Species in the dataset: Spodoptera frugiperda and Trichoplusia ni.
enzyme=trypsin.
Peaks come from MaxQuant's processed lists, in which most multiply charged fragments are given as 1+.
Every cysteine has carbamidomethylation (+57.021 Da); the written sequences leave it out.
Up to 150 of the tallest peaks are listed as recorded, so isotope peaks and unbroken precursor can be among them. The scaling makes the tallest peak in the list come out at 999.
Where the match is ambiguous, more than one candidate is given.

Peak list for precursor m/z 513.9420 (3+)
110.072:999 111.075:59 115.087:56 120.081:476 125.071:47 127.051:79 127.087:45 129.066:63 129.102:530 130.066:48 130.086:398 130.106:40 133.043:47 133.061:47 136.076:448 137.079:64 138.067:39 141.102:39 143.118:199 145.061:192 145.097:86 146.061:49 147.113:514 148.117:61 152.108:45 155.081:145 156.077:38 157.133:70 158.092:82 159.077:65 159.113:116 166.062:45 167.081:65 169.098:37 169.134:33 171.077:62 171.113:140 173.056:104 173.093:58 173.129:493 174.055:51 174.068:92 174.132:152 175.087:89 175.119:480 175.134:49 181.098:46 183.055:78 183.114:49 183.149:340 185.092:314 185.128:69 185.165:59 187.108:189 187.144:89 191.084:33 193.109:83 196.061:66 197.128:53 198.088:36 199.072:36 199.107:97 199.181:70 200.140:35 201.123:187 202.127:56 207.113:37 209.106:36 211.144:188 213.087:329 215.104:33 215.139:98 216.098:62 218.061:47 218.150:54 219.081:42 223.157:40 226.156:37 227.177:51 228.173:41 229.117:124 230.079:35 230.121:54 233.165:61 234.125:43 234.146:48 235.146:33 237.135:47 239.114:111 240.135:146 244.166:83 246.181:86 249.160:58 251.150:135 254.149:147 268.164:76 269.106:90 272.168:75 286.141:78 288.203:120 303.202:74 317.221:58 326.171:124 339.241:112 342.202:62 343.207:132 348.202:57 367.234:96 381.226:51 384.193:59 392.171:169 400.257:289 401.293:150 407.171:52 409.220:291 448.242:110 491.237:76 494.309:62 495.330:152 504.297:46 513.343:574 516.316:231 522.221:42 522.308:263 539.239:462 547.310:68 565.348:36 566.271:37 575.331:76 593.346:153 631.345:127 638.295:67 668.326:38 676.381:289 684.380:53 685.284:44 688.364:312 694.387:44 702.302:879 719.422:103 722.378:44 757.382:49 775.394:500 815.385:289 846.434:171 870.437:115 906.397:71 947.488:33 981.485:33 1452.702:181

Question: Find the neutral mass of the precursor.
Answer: Using (m/z − 1.00728) × 3, the mass is 1538.804 Da.

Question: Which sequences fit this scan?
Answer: HTGLLATASGDDIIR [confident, 99%]

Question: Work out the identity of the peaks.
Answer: 110.072: imm(H), 775.394: y7, 175.119: y1, 688.364: y6, 409.220: b4, 676.381: b7-18, 522.308: b5, 516.316: y4, 846.434: y8, 593.346: b6, 401.293: y3, 631.345: y5, 288.203: y2, 239.114: b2, 158.092: y1-17, 575.331: b6-18, 342.202: internal-DII, 494.309: a5, 216.098: internal-ASG, 111.075: imm(H) M+1, 381.226: a4, 757.382: y7-18, 504.297: b5-18, 694.387: b7, 198.088: internal-ASG-18, 565.348: a6, 947.488: y9

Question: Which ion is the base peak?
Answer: m/z 110.072 is labelled imm(H), which refers to the immonium ion of histidine.

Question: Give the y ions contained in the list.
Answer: y1, y2, y3, y4, y5, y6, y7, y8 and y9.

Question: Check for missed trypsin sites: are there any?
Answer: Missed sites: 0.